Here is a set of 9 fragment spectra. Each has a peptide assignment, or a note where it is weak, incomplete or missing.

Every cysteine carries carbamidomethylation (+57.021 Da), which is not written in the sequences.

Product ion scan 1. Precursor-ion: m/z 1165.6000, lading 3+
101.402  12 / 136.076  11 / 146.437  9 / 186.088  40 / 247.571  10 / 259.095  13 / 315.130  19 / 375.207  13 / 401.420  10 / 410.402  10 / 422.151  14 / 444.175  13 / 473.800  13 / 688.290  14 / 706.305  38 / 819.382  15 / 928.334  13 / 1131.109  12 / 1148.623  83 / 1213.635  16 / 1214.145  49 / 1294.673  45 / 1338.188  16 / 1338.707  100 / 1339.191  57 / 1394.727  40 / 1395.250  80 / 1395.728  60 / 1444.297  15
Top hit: GQEEYVLSYEPVNQQEVNYTRPVIILGPMK picked at isotope +1
Match probability: 0.90
Lower-ranked matches: -
From protein: Disks large homolog 1 (DLG1, Q12959)
Ions assigned: 375.21 = y3; 1148.62 = y20²⁺; 1294.67 = y22²⁺; 1338.19 = y23²⁺; 1394.73 = y24²⁺; 1444.30 = y25²⁺; 186.09 = b2; 315.13 = b3; 444.18 = b4; 706.31 = b6; 819.38 = b7; 688.29 = b6-H2O; 259.10 = internal-EE; 136.08 = immonium Y

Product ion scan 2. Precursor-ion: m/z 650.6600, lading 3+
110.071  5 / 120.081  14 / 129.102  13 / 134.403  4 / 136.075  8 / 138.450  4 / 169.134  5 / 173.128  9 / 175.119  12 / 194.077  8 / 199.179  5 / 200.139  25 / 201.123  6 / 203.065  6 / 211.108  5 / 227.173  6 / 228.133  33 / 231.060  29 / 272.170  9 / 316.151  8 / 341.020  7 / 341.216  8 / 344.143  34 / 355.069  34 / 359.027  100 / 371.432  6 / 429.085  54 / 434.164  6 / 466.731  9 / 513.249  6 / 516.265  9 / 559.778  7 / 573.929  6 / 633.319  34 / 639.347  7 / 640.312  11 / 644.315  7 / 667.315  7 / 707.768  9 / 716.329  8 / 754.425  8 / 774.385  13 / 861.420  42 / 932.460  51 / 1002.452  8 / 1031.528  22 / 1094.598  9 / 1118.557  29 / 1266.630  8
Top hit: DDIIN[Deamidated]IFSVASGHLYER
Match probability: 0.70
Lower-ranked matches: DDIINIFSVASGHLYER picked at isotope +1 0.25
From protein: UDP-glucose:glycoprotein glucosyltransferase 1 (UGGT1, Q9NYU2)
Ions assigned, assuming the first: 175.12 = y1; 774.39 = y6; 861.42 = y7; 932.46 = y8; 466.73 = y8²⁺; 1031.53 = y9; 516.27 = y9²⁺; 1118.56 = y10; 559.78 = y10²⁺; 633.32 = y11²⁺; 231.06 = b2; 344.14 = b3; 203.07 = a2; 316.15 = a3; 199.18 = internal-II-CO; 227.17 = internal-II; 110.07 = immonium H; 120.08 = immonium F; 136.08 = immonium Y

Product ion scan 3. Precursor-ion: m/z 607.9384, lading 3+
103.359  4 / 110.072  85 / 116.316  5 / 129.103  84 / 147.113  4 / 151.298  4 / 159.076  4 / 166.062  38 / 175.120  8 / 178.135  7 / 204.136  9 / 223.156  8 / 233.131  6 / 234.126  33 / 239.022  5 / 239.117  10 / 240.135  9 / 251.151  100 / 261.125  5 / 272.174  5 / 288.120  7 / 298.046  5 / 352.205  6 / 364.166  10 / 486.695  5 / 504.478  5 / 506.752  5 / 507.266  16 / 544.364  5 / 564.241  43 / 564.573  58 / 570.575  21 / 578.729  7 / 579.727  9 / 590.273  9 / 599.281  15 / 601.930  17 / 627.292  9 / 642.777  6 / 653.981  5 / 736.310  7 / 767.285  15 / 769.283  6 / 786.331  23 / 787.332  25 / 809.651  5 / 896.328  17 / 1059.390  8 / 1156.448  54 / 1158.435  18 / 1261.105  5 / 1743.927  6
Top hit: IHTGEKPYECDQCGK
Match probability: 0.55
Lower-ranked matches: -
Ions assigned: 147.11 = y1; 204.14 = y2; 364.17 = y3; 767.29 = y6; 896.33 = y7; 1059.39 = y8; 1156.45 = y9; 578.73 = y9²⁺; 642.78 = y10²⁺; 786.33 = y13²⁺; 251.15 = b2; 352.21 = b3; 129.10 = y1-H2O; 599.28 = b10-H2O²⁺; 223.16 = a2; 601.93 = prec-H2O³⁺; 159.08 = internal-TG; 233.13 = internal-PY-CO; 239.12 = internal-HT; 261.13 = internal-PY; 288.12 = internal-TGE; 110.07 = immonium H

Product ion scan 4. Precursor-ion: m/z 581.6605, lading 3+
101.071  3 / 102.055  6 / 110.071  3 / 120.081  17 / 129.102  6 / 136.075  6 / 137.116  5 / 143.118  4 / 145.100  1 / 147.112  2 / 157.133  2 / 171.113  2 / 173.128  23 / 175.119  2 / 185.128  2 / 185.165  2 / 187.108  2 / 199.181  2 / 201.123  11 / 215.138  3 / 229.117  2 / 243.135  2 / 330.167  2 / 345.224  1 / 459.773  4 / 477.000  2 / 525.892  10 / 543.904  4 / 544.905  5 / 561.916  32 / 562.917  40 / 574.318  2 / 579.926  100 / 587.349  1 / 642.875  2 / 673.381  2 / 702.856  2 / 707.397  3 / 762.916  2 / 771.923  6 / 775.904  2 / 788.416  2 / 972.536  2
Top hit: SLEEALKALDVADLQK
Match probability: 0.99
Lower-ranked matches: -
From protein: Transmembrane protein 214 (TMEM214, Q6NUQ4)
Ions assigned: 147.11 = y1; 574.32 = y5; 673.38 = y6; 788.42 = y7; 972.54 = y9; 642.88 = y12²⁺; 707.40 = y13²⁺; 771.92 = y14²⁺; 201.12 = b2; 330.17 = b3; 129.10 = y1-H2O; 243.14 = y4-H2O²⁺; 762.92 = y14-H2O²⁺; 173.13 = a2; 101.07 = immonium Q; 102.06 = immonium E

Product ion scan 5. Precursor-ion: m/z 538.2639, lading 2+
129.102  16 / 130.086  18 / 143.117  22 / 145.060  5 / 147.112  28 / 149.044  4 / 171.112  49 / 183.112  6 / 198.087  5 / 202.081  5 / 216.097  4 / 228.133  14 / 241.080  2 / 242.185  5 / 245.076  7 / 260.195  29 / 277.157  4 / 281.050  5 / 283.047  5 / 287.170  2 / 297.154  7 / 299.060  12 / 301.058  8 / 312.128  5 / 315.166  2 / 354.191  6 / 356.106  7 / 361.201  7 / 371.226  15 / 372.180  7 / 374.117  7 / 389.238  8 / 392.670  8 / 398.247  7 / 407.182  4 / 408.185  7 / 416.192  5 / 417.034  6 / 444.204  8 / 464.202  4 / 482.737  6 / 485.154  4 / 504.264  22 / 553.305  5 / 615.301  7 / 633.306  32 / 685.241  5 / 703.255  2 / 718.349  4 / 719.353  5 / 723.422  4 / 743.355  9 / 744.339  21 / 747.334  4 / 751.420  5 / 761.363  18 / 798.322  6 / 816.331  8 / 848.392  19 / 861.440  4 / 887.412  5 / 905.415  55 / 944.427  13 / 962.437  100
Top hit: LGGSQEDQ[Deamidated]IK
Match probability: 0.99
Lower-ranked matches: -
From protein: Transaldolase (TALDO1, P37837)
Ions assigned: 147.11 = y1; 260.20 = y2; 389.24 = y3; 504.26 = y4; 633.31 = y5; 761.36 = y6; 848.39 = y7; 905.42 = y8; 962.44 = y9; 171.11 = b2; 228.13 = b3; 315.17 = b4; 816.33 = b8; 129.10 = y1-H2O; 130.09 = y1-NH3; 242.19 = y2-H2O; 371.23 = y3-H2O; 615.30 = y5-H2O; 743.36 = y6-H2O; 744.34 = y6-NH3; 372.18 = y6-H2O²⁺; 416.19 = y7-NH3²⁺; 887.41 = y8-H2O; 444.20 = y8-H2O²⁺; 944.43 = y9-H2O; 297.15 = b4-H2O; 798.32 = b8-H2O; 143.12 = a2; 287.17 = a4; 145.06 = internal-GS; 198.09 = internal-SQ-H2O; 202.08 = internal-GGS; 216.10 = internal-SQ; 245.08 = internal-ED; 356.11 = internal-EDQ[Deamidated]-H2O; 374.12 = internal-EDQ[Deamidated]

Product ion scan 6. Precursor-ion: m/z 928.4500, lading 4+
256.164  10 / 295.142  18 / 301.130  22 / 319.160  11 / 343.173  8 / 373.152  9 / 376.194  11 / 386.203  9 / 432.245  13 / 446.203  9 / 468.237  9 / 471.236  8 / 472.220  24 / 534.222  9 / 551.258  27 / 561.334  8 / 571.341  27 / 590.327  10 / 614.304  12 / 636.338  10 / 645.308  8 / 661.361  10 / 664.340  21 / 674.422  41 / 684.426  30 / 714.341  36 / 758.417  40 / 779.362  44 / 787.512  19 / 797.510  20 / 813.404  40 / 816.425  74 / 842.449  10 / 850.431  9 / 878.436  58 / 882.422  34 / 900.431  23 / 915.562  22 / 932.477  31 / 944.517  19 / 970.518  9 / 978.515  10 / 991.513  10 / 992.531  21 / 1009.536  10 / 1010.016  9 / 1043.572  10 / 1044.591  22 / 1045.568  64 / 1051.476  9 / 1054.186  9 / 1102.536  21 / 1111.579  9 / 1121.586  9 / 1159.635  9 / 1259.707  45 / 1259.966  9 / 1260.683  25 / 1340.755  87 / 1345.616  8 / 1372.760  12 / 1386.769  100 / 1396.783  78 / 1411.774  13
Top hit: HYGIGWVSMANAGPDTN[Deamidated]GSQFFITLTKPTWLDGK
Match probability: 0.40
Lower-ranked matches: HYGIGWVSMAN[Deamidated]AGPDTNGSQFFITLTKPTWLDGK 0.30; HYGIGWVSMANAGPDTNGSQ[Deamidated]FFITLTKPTWLDGK 0.15; HYGIGWVSMANAGPDTNGSQFFITLTKPTWLDGK picked at isotope +1 0.05
From protein: Peptidyl-prolyl cis-trans isomerase C (PPIC, P45877)
Ions assigned, assuming the first: 319.16 = y3; 432.25 = y4; 816.43 = y7; 944.52 = y8; 1045.57 = y9; 1259.71 = y11; 301.13 = b2; 471.24 = b4; 714.34 = b6; 813.40 = b7; 900.43 = b8; 882.42 = b8-H2O; 472.22 = internal-WLDG

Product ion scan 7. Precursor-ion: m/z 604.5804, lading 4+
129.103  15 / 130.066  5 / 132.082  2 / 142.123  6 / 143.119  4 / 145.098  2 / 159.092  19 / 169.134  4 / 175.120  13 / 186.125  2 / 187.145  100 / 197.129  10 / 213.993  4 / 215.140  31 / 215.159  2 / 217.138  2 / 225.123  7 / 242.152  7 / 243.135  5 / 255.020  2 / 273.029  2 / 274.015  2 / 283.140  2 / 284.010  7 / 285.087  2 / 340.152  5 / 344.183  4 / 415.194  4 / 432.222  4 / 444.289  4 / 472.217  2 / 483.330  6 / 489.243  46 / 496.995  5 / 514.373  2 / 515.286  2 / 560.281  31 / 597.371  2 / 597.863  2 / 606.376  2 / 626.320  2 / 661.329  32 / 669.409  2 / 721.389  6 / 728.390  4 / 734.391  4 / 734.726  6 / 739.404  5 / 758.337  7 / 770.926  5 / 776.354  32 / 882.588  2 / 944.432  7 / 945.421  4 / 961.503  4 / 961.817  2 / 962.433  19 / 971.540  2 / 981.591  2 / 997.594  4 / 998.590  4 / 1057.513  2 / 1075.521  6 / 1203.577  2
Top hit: TIELDGKTIKLQIWDTAGQER
Match probability: 0.99
Lower-ranked matches: -
Ions assigned: 175.12 = y1; 432.22 = y3; 489.24 = y4; 560.28 = y5; 661.33 = y6; 776.35 = y7; 962.43 = y8; 1075.52 = y9; 1203.58 = y10; 734.39 = y19³⁺; 215.14 = b2; 344.18 = b3; 971.54 = b9; 415.19 = y3-NH3; 472.22 = y4-NH3; 944.43 = y8-H2O; 1057.51 = y9-H2O; 197.13 = b2-H2O; 739.40 = b7-H2O; 597.86 = b11-H2O²⁺; 187.15 = a2; 186.13 = internal-GK; 225.12 = internal-IE-H2O; 242.15 = internal-LQ; 243.14 = internal-IE; 483.33 = internal-IKLQ; 159.09 = immonium W; 734.73 = y19³⁺ M+1

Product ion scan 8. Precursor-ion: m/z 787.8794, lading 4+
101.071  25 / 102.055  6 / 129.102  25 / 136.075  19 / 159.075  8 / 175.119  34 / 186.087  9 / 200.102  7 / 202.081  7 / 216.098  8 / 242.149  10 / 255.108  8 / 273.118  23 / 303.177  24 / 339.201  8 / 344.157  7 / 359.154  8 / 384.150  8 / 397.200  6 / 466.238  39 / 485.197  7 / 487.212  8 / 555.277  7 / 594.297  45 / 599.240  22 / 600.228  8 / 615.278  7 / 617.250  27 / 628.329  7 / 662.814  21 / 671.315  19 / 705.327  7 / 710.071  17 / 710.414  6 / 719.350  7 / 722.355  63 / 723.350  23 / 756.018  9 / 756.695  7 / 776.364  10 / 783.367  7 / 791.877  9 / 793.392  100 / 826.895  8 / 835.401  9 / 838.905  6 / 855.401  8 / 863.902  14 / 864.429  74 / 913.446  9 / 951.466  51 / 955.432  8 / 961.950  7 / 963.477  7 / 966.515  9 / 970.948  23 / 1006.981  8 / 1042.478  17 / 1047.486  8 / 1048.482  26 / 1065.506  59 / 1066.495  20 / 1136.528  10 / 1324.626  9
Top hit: QSGQTDPLQKEELQSGVDAANSAAQQYQR picked at isotope +1
Match probability: 0.90
Lower-ranked matches: -
From protein: Ras GTPase-activating-like protein IQGAP1 (IQGAP1, P46940)
Ions assigned: 175.12 = y1; 303.18 = y2; 466.24 = y3; 594.30 = y4; 722.36 = y5; 793.39 = y6; 397.20 = y6²⁺; 864.43 = y7; 951.47 = y8; 1065.51 = y9; 783.37 = y15²⁺; 216.10 = b2; 273.12 = b3; 617.25 = b6; 671.32 = b12²⁺; 835.40 = b15²⁺; 913.45 = b17²⁺; 705.33 = y5-NH3; 776.36 = y6-NH3; 1047.49 = y9-H2O; 1048.48 = y9-NH3; 255.11 = b3-H2O; 384.15 = b4-NH3; 485.20 = b5-NH3; 599.24 = b6-H2O; 600.23 = b6-NH3; 719.35 = b13-NH3²⁺; 826.90 = b15-NH3²⁺; 855.40 = b16-NH3²⁺; 961.95 = b18-H2O²⁺; 101.07 = a1; 159.08 = internal-SA; 186.09 = internal-GQ; 200.10 = internal-AQ; 202.08 = internal-NS; 242.15 = internal-LQ; 339.20 = internal-PLQ; 344.16 = internal-AANS; 359.15 = internal-SGVD; 102.06 = immonium E; 136.08 = immonium Y

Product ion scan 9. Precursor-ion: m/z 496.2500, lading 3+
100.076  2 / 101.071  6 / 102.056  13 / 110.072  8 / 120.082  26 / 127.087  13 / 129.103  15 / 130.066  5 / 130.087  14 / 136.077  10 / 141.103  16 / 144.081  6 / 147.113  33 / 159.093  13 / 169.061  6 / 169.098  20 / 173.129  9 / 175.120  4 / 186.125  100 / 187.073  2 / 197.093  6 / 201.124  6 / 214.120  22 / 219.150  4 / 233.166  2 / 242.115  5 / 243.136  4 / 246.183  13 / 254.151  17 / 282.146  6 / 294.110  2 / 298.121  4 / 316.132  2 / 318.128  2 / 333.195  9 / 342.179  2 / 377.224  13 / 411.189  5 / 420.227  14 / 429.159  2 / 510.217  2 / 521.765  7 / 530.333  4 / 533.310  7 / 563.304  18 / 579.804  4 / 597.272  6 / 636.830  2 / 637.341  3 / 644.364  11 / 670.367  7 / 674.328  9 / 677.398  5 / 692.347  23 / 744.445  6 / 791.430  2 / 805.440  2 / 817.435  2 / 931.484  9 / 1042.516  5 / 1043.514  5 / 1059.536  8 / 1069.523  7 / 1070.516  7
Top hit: NVN[Deamidated]VQNFHISWK
Match probability: 0.70
Lower-ranked matches: NVNVQNFHISWK picked at isotope +1 0.15
From protein: Alpha-actinin-4 (ACTN4, O43707)
Ions assigned, assuming the first: 147.11 = y1; 333.20 = y2; 420.23 = y3; 533.31 = y4; 670.37 = y5; 817.44 = y6; 931.48 = y7; 1059.54 = y8; 579.80 = y9²⁺; 214.12 = b2; 129.10 = y1-H2O; 130.09 = y1-NH3; 1042.52 = y8-NH3; 521.77 = y8-NH3²⁺; 197.09 = b2-NH3; 411.19 = b4-NH3; 186.13 = a2; 173.13 = internal-IS-CO; 201.12 = internal-IS; 342.18 = internal-VQN; 101.07 = immonium Q; 110.07 = immonium H; 120.08 = immonium F; 159.09 = immonium W; 1043.51 = y8-NH3 M+1

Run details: The sample under study is from Homo sapiens. Proteolysis: trypsin. Fragmentation technique: HCD.